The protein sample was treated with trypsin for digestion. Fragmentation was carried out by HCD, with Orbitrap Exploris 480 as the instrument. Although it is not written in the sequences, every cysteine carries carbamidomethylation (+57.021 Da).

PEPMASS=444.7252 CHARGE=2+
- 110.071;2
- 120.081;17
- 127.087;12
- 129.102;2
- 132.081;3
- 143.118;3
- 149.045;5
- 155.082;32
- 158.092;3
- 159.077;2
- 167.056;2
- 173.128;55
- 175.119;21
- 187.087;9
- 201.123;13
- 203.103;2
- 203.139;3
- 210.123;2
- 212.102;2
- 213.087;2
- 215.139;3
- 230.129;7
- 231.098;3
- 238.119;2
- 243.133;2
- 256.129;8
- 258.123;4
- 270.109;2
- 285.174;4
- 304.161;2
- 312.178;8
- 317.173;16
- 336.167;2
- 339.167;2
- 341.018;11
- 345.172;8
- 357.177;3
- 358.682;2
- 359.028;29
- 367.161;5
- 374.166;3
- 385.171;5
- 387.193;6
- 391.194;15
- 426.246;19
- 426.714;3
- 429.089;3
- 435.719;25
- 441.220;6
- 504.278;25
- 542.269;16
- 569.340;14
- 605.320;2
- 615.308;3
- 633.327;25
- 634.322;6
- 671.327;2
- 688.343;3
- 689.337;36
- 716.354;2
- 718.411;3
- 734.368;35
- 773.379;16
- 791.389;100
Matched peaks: y7 791.389, internal LS-CO 173.128, y6 734.368, b2 155.082, y4 504.278, prec-H2O^2 435.719, y1 175.119, y7-H2O 773.379, y3 391.194, internal LS 201.123, a2 127.087, b3 256.129, y7-H2O^2 387.193, b4-H2O 367.161, b4 385.171, y5-H2O 615.308, internal EL-CO 215.139, y3-NH3 374.166, internal TE 231.098, y1-NH3 158.092, a4 357.177, y6-H2O 716.354, b3-H2O 238.119, internal TE-H2O 213.087, internal GT 159.077, y6-H2O^2 358.682, internal EL 243.133, y2 304.161, internal TE-CO 203.103
First choice: PGTELSER, firm, 99%
Modified residues: none; Theoretical neutral mass: 887.4349 Da; Matched intensity: 59%; Bond coverage: 7 of 7; Protein's organism: Streptomyces albidoflavus; Measured neutral mass: 887.436 Da; Stretches of unproven order: none